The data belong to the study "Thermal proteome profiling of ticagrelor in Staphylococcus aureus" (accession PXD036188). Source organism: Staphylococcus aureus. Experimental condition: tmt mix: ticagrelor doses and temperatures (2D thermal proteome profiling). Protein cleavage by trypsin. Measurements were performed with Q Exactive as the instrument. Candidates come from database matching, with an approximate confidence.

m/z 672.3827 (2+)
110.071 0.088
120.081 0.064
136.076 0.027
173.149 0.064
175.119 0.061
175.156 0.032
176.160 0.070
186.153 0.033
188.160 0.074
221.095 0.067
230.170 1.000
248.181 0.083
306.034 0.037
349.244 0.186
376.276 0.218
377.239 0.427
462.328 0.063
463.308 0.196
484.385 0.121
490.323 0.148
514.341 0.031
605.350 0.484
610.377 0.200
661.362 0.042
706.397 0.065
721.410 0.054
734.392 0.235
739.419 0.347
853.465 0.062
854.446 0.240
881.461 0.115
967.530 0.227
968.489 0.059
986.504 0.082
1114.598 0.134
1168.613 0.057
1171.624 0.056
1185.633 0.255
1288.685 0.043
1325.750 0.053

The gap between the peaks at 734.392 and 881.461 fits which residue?
The observed gap, 147.069, agrees with the residue mass of phenylalanine (F), 147.068.

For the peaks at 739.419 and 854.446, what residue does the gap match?
Taking the difference yields 115.027, in agreement with aspartate (D), residue mass 115.027.

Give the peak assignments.
y1 +K(tmt) = 376.276, y2 +S = 463.308, y3 +F = 610.377, y4 +E = 739.419, y5 +D = 854.446, y6 +I = 967.530, b1 +(tmt)-F = 377.239, b2 +I = 490.323, b3 +D = 605.350, b4 +E = 734.392, b5 +F = 881.461, b6 +S = 968.489, y4-H2O = 721.410, a1 = 349.244, a2 = 462.328, a4 = 706.397, a5 = 853.465, imm. F = 120.081, intact tag = 230.170

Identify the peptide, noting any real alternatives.
(tmt)-FIDEFSK(tmt)
Reliability: almost certain

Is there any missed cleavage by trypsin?
Count: 0.

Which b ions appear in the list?
b1, b2, b3, b4, b5 and b6.

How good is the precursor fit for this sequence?
The calculated m/z comes out at 672.3842, for an error of -2.2 ppm.

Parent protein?
Dihydroneopterin aldolase (CV021_04235, A0A7Z1SF22), residues 8 to 14 (shared; other genes: 5).